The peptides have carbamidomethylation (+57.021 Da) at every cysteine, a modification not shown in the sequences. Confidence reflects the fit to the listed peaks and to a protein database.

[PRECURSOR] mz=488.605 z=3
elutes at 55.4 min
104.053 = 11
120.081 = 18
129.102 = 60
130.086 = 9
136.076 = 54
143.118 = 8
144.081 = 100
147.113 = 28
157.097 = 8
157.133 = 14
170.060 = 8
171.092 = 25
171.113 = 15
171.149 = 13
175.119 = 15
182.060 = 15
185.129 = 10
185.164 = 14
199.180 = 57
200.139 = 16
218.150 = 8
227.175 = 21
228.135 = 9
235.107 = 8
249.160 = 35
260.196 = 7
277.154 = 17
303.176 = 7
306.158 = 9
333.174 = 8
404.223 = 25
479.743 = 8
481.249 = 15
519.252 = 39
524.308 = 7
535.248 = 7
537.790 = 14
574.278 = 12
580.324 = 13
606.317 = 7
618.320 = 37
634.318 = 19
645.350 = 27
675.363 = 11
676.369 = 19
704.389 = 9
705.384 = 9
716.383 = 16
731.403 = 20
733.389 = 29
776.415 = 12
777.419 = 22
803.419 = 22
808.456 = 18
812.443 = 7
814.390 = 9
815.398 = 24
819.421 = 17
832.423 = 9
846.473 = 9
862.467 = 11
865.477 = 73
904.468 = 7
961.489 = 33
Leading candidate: LIYLGTSAGGMRPK (prob. 99%)
Modifications: none | Formula: C65H110N18O18S | Explained intensity: 30% | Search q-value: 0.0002 | Observed mass: 1462.793 Da
Fragment assignments:
y1-H2O 129.102
a2 199.180
imm Y 136.076
y10 961.489
y1 147.113
y6 645.350
y8 803.419
b2 227.175
y7 716.383
y10²⁺ 481.249
y11²⁺ 537.790
imm M 104.053
y1-NH3 130.086
y9 904.468
Probable second peptide in the scan: AKGYDVVIVDTAGR, 3+, precursor 488.60. Ions: y1 175.119, b2 200.139, y3 303.176, y4 404.223, y5 519.252, b5 535.248, y6 618.320, b6 634.318, y7 731.403, b7 733.389, b8 846.473

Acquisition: Digestion was done with trypsin. The fragmentation method was HCD, and the measurements were made on Orbitrap Exploris 480.